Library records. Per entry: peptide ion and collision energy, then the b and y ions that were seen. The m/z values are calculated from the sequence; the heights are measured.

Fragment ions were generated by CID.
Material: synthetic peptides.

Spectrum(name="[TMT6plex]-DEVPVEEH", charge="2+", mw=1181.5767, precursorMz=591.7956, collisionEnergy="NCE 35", mzs=np.array([285.1194,345.1971,414.1619,474.2397,513.2303,573.3082,610.2831,670.3609,709.3515,769.4293,838.3941,898.4719,1027.5145]), intensities=np.array([140,100,90,220,40,909,240,40,50,360,40,629,999]), label=["y2","b1","y3","b2","y4","b3","y5","b4","y6","b5","y7","b6","b7"])

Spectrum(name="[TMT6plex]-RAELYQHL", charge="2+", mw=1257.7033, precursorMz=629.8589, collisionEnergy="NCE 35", mzs=np.array([269.1608,386.2713,397.2194,431.7528,457.3084,495.7821,560.2827,564.3116,586.3510,673.3668,699.4351,862.4984,873.4465,990.5570]), intensities=np.array([110,30,10,20,20,270,30,999,90,50,50,90,20,380]), label=["y2","b1","y3","b5^2","b2","b6^2","y4","b7^2","b3","y5","b4","b5","y7","b6"])

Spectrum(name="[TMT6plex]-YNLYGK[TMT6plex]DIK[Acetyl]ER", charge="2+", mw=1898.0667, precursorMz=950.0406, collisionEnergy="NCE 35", mzs=np.array([304.1616,393.2336,474.2671,507.2765,530.3217,558.8323,587.3511,599.3552,620.3605,640.3640,656.8687,702.3781,713.4108,783.4238,840.4453,862.9848,1059.6360,1116.6575,1197.7032,1279.7208,1312.7301,1392.8048,1425.8142,1506.8478,1724.9624]), intensities=np.array([20,130,50,190,100,40,999,50,180,20,250,100,70,160,30,390,50,180,70,110,519,20,20,40,50]), label=["y2","b1","y3","b2","y6^2","y7^2","y4","b6^2","b3","y8^2","b7^2","y5","b8^2","b4","b5","b10^2","y6","y7","b6","y8","b7","y9","b8","y10","b10"])

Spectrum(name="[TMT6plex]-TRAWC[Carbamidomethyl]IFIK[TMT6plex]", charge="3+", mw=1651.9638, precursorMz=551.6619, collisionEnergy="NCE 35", mzs=np.array([244.1631,279.6817,331.2179,372.7213,375.2598,376.2757,452.7367,455.2751,487.3190,489.3598,509.2787,558.3561,582.8129,583.8333,636.4282,639.3549,661.8839,744.4354,749.5123,904.4661,909.5429,1017.5501,1095.6222,1164.6185,1166.6593,1277.7026]), intensities=np.array([30,20,10,40,20,370,260,20,30,390,160,20,320,60,440,140,40,20,999,10,20,30,10,30,20,20]), label=["b2^2","b3^2","b1","b4^2","y4^2","y1","b5^2","y5^2","b2","y2","b6^2","b3","b7^2","y7^2","y3","b8^2","y8^2","b4","y4","b5","y5","b6","y6","b7","y7","b8"])

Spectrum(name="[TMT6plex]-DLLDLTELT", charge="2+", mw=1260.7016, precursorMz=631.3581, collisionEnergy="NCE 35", mzs=np.array([233.1496,362.1922,463.2399,571.3653,691.3509,799.4763,900.5240,1029.5665]), intensities=np.array([64,32,64,161,32,161,161,999]), label=["y2","y3","y4","b3","y6","b5","b6","b7"])

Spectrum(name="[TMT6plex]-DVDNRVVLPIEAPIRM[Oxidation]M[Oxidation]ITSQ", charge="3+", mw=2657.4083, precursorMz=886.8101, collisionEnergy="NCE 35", mzs=np.array([345.1971,559.2925,570.8323,675.9008,740.4221,775.9406,829.4365,865.9626,1050.5688,1108.5490,1140.6575,1179.5861]), intensities=np.array([10,110,30,10,50,40,20,999,90,20,10,10]), label=["b1","b3","b8^2","b10^2","b11^2","b12^2","b5","y15^2","y18^2","y9","b8","y10"])

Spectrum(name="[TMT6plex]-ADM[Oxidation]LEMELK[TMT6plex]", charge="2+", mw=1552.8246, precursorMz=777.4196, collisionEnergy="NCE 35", mzs=np.array([376.2757,416.2343,489.3598,618.4024,749.4429,805.3963,1065.4794,1138.6050,1178.5635]), intensities=np.array([749,999,749,250,749,250,500,749,250]), label=["y1","b2","y2","y3","y4","b5","b7","y7","b8"])

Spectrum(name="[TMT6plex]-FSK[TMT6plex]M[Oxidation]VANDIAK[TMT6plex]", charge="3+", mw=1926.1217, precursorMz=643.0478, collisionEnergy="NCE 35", mzs=np.array([376.2757,447.3128,534.3198,560.3969,569.8384,675.4238,684.3733,740.9153,776.4339,789.4668,860.5039]), intensities=np.array([166,333,166,666,333,166,999,333,166,166,166]), label=["y1","y2","b5^2","y3","b6^2","y4","b8^2","b9^2","b10^2","y5","y6"])